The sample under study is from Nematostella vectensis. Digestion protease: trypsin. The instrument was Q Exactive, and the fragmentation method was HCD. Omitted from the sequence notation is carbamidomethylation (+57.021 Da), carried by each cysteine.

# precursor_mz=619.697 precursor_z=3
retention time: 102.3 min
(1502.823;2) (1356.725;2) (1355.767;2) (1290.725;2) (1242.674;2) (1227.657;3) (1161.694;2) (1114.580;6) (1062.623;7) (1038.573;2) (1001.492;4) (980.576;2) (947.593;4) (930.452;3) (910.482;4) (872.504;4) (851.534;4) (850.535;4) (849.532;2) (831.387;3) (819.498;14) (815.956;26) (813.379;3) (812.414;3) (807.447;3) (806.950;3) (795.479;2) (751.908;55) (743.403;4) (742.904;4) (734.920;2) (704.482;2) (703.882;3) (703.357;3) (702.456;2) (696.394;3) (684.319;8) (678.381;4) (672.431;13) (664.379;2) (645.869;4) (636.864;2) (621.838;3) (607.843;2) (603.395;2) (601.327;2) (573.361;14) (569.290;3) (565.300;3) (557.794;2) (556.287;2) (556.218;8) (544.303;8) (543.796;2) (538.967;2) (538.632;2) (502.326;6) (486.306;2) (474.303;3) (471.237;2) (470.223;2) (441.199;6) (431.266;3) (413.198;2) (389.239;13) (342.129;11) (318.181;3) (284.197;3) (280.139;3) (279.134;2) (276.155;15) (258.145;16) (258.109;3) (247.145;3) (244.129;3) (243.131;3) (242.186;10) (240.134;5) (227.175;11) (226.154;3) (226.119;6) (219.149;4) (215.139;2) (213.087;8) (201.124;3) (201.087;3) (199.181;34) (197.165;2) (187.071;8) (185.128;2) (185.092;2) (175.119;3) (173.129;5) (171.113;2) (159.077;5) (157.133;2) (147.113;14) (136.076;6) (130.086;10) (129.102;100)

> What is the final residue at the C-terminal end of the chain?
Lysine (K).

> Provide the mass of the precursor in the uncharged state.
1856.069 Da, where the mass equals 3 times (m/z − 1.00728).

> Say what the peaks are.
{"147.11": "y1", "276.16": "y2", "389.24": "y3", "502.33": "y4", "573.36": "y5", "672.43": "y6", "819.50": "y7", "947.59": "y8", "474.30": "y8^2", "1062.62": "y9", "1161.69": "y10", "1290.73": "y11", "645.87": "y11^2", "1502.82": "y13", "751.91": "y13^2", "815.96": "y14^2", "544.30": "y14^3", "872.50": "y15^2", "227.18": "b2", "696.39": "b6", "910.48": "b8", "1038.57": "b9", "1355.77": "b12", "678.38": "b12^2", "734.92": "b13^2", "129.10": "y1-H2O", "130.09": "y1-NH3", "258.15": "y2-H2O", "636.86": "y11-H2O^2", "742.90": "y13-H2O^2", "743.40": "y13-NH3^2", "806.95": "y14-H2O^2", "807.45": "y14-NH3^2", "199.18": "a2", "157.13": "int(AI-CO)", "171.11": "int(VA)", "185.09": "int(PD-CO)", "185.13": "int(AI)", "213.09": "int(PD)", "219.15": "int(FV-CO)", "226.15": "int(KP)", "242.19": "int(LK)", "244.13": "int(DK)", "247.15": "int(FV)", "284.20": "int(VAI)", "318.18": "int(FVA)", "342.13": "int(PDE)", "431.27": "int(FVAI)", "441.20": "int(PDEV)", "470.22": "int(KPDE)", "684.32": "int(PDEVDK)"}

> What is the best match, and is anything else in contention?
ILKPDEVDKFVAIIEK
Certainty: 99%